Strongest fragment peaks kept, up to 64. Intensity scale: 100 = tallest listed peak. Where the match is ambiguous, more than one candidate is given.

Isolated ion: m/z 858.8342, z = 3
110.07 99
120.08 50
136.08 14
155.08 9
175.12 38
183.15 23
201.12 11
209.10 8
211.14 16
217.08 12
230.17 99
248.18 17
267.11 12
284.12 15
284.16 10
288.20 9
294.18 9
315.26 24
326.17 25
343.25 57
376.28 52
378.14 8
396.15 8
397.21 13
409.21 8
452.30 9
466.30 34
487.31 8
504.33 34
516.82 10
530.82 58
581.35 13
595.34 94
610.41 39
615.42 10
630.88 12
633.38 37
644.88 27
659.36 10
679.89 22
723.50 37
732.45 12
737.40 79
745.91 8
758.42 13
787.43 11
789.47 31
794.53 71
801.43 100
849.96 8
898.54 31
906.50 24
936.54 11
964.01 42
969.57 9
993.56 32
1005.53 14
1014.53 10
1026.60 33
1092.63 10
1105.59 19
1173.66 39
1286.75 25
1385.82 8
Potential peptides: {"(+229.16)-LPGLIAHEEVIFGAPGEILTLR": 0.99}
Mods: a TMT 6/10/11-plex tag on the N-terminus; Error: +0.9 ppm; Cleavages seen: 15 of 21; Precursor neutral mass: 2573.481 Da; Stretches of unproven order: P2-L4, P15-E17, I18-T20
Peak identities:
110.07 99 imm(H)
120.08 50 imm(F)
136.08 14 n/a
155.08 9 internal PG
175.12 38 y1
183.15 23 n/a
201.12 11 n/a
209.10 8 internal AH
211.14 16 n/a
217.08 12 n/a
230.17 99 intact tag
248.18 17 n/a
267.11 12 internal HE
284.12 15 internal PGE
284.16 10 n/a
288.20 9 y2
294.18 9 n/a
315.26 24 a1
326.17 25 n/a
343.25 57 b1
376.28 52 n/a
378.14 8 internal HEE-H2O
396.15 8 internal HEE
397.21 13 internal PGEI
409.21 8 n/a
452.30 9 n/a
466.30 34 b7^2
487.31 8 n/a
504.33 34 n/a
516.82 10 n/a
530.82 58 b8^2
581.35 13 n/a
595.34 94 b9^2
610.41 39 b4
615.42 10 y5
630.88 12 n/a
633.38 37 n/a
644.88 27 b10^2
659.36 10 n/a
679.89 22 n/a
723.50 37 b5
732.45 12 n/a
737.40 79 n/a
745.91 8 n/a
758.42 13 n/a
787.43 11 n/a
789.47 31 n/a
794.53 71 b6
801.43 100 n/a
849.96 8 n/a
898.54 31 y8
906.50 24 n/a
936.54 11 n/a
964.01 42 n/a
969.57 9 y9
993.56 32 n/a
1005.53 14 n/a
1014.53 10 n/a
1026.60 33 y10
1092.63 10 n/a
1105.59 19 n/a
1173.66 39 y11
1286.75 25 y12
1385.82 8 y13
Probably co-isolated: (+229.16)-ILNYVRPASDDQPLDTLSLVGFGVEQK(+229.16), 4+, precursor 858.98. Ions: 376.28 -> y1; 504.33 -> y2; 633.38 -> y3; 732.45 -> y4; 789.47 -> y5; 936.54 -> y6; 993.56 -> y7; 1092.63 -> y8

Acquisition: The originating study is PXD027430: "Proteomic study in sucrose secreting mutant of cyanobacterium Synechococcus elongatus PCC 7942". The sample was prepared from Synechococcus elongatus PCC 7942 = FACHB-805. Experimental condition: strain: PCC 7942. Proteins were cut into peptides with trypsin. The instrument used was Q Exactive HF.